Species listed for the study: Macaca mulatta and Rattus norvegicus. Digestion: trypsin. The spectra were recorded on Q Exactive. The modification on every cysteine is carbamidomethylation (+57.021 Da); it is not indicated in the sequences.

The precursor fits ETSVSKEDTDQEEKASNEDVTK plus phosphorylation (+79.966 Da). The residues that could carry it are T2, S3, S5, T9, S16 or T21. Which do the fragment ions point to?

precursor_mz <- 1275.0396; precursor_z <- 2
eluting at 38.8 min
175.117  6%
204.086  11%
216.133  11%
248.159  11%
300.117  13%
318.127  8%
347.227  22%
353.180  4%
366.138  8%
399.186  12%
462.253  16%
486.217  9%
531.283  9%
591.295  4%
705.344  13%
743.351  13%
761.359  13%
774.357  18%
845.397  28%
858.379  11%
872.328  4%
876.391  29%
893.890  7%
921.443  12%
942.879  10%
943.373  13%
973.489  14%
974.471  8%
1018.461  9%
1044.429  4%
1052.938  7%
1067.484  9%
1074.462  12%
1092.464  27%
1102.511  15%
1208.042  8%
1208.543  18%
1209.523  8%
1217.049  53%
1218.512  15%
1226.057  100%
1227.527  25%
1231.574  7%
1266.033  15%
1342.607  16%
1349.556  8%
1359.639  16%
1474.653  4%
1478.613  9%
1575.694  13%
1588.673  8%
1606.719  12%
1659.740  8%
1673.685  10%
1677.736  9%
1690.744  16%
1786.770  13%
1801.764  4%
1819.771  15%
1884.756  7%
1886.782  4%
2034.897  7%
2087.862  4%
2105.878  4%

Answer: S16 (ETSVSKEDTDQEEKAS(ph)NEDVTK). S16 accounts for y3 at 347.227, y4 at 462.253 and y6 at 705.344, which T21 cannot do. y8 at 943.373, b10 at 1092.464 and b14 at 1606.719: consistent with S16, not with T9. ion(s): b8 at 876.391, y8 at 943.373 and b10 at 1092.464 | fits: S16 | does not fit: S5.

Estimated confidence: 0.99
Peak labels: 248.159 [y2]; 347.227 [y3]; 462.253 [y4]; 591.295 [y5]; 705.344 [y6]; 872.328 [y7]; 943.373 [y8]; 1673.685 [y14]; 318.127 [b3]; 761.359 [b7]; 876.391 [b8]; 1092.464 [b10]; 1349.556 [b12]; 1478.613 [b13]; 1606.719 [b14]; 1677.736 [b15]; 774.357 [y7-H3PO4]; 845.397 [y8-H3PO4]; 973.489 [y9-H3PO4]; 1231.574 [y11-H3PO4]; 1359.639 [y12-H3PO4]; 1474.653 [y13-H3PO4]; 1575.694 [y14-H3PO4]; 1690.744 [y15-H3PO4]; 1819.771 [y16-H3PO4]; 2034.897 [y18-H3PO4]; 1067.484 [y19-H3PO4^2]; 300.117 [b3-H2O]; 399.186 [b4-H2O]; 486.217 [b5-H2O]; 743.351 [b7-H2O]; 858.379 [b8-H2O]; 1074.462 [b10-H2O]; 1588.673 [b14-H2O]; 1659.740 [b15-H2O]; 1052.938 [b19-H3PO4^2]; 1226.057 [precursor-H3PO4^2]; 1266.033 [precursor-H2O^2]; 216.133 [SK internal]